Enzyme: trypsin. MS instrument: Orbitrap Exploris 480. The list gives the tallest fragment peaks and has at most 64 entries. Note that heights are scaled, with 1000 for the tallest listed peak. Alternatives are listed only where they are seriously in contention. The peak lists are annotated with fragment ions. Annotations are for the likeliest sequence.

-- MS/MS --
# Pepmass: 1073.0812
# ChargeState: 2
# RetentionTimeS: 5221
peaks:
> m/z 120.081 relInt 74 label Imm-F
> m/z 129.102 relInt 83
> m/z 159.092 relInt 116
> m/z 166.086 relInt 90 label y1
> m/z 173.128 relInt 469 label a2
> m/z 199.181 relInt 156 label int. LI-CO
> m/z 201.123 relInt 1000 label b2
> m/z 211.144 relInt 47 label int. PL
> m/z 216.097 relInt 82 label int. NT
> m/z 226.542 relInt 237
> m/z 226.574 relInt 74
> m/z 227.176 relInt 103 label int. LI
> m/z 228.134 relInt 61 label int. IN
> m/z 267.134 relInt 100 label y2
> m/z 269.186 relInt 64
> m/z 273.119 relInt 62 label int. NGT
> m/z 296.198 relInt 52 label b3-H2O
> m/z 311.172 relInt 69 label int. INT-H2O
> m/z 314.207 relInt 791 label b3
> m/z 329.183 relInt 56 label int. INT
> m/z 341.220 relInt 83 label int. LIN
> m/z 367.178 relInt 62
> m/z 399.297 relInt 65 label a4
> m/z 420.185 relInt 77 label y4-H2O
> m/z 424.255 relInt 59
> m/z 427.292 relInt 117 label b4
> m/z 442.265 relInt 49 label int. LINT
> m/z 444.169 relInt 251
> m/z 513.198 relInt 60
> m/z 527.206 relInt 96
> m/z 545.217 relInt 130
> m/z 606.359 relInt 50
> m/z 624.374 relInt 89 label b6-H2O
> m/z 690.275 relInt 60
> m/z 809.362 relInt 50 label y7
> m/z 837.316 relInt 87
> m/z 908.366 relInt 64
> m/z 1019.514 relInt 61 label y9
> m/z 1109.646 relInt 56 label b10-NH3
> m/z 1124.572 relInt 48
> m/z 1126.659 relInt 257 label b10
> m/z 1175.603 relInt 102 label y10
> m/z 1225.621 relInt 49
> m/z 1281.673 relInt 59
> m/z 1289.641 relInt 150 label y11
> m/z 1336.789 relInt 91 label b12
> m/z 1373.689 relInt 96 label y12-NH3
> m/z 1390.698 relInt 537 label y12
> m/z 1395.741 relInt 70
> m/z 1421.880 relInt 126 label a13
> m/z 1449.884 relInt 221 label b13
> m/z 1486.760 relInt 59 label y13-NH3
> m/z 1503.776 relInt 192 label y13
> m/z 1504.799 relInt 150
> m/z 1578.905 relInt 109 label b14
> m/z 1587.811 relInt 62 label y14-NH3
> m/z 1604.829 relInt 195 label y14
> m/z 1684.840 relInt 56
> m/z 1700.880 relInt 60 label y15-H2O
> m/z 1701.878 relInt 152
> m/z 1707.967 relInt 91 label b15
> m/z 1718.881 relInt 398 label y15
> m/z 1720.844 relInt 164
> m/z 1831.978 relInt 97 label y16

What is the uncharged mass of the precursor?
2144.148 Da. Working: subtract the proton mass 1.00728 from the m/z, then multiply by 2.

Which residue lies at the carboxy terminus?
F = phenylalanine.

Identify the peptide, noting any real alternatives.
TVLINTITNRPLIEENGTF (prob. 0.99)

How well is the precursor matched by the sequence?
With a calculated m/z of 1073.0811, the error comes to +0.1 ppm.

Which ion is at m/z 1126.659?
It is b10 at m/z 1126.659: the first 10 residues (TVLINTITNR), charge 1+.

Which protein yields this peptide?
Maltose/maltodextrin transport system permease protein (Ferpe_0983, H9UC50), residues 270 to 288.